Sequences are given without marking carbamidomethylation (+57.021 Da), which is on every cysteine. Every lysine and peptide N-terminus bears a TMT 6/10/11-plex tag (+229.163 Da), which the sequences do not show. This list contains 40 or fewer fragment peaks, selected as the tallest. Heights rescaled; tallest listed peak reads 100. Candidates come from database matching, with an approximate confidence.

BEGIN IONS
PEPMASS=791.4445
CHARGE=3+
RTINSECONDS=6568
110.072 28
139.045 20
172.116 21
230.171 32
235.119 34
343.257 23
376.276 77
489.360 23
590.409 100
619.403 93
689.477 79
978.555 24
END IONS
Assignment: ILYLMDEINDPHVTIK (high, 90%)
Mods: only the fixed ones | Molecular formula: C103[13C]8H180N22[15N]2O30S | Monoisotopic mass: 2371.3227 Da | Error: -4.6 ppm | Matched intensity: 93% | Backbone bonds with an ion: 7 of 15 | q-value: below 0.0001 | From protein: Cytochrome c oxidase subunit 2 (mt-co2, Q9MIY7) | Residues: 83-98 | Residues whose order the peaks leave open: L2-Y3, L4-D6, E7-H12
Assignments:
- imm(H), 110.07
- tag ion, 230.17
- PH internal, 235.12
- b(1), 343.26
- y(1), 376.28
- y(2), 489.36
- y(3), 590.41
- b(3), 619.40
- y(4), 689.48
- b(6), 978.56

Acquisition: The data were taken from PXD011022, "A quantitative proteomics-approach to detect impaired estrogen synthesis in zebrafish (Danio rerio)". Origin (species): Danio rerio. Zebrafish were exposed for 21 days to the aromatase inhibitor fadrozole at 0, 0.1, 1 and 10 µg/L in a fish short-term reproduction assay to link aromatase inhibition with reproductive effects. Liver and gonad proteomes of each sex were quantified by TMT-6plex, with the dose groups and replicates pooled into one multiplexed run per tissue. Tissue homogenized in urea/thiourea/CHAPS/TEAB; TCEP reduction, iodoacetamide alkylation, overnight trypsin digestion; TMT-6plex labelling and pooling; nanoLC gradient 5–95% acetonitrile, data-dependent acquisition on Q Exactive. Sample conditions: material: testis; time: 21 days exposure. Protease: trypsin. For these measurements the instrument was Q Exactive.